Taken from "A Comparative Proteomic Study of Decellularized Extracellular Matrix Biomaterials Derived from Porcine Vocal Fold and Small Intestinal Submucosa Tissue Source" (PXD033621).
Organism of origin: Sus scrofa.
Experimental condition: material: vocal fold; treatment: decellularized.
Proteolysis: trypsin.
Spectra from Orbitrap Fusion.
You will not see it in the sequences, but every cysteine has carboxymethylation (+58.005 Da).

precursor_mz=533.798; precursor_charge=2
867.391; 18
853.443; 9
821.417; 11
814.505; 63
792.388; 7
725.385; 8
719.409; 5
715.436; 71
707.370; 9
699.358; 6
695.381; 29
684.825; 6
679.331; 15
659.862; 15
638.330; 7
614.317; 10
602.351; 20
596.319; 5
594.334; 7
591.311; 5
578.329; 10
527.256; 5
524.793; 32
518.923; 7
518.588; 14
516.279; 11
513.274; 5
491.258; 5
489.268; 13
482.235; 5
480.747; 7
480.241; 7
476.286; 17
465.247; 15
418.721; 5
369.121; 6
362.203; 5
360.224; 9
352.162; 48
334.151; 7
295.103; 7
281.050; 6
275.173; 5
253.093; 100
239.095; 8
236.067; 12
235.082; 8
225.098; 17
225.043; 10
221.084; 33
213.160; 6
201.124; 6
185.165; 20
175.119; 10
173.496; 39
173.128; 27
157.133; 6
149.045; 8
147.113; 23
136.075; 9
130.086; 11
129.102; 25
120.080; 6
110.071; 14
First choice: DHVLLENVK
Match confidence: 99%
Modifications: none | Elemental formula: C47H79N13O15 | Theoretical neutral mass: 1065.5819 Da | Backbone bonds with an ion: 8 of 8 | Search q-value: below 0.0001 | Observed mass: 1065.581 Da | Order not shown by the fragments: none
Peak labels:
110.071 → imm. H
129.102 → y1-18
130.086 → y1-17
147.113 → y1
185.165 → int. VL-28
213.160 → int. VL
225.098 → a2
235.082 → b2-18
253.093 → b2
334.151 → b3-18
352.162 → b3
360.224 → y3
465.247 → b4
476.286 → y8^2
489.268 → y4
524.793 → p-18^2
578.329 → b5
602.351 → y5
707.370 → b6
715.436 → y6
814.505 → y7
821.417 → b7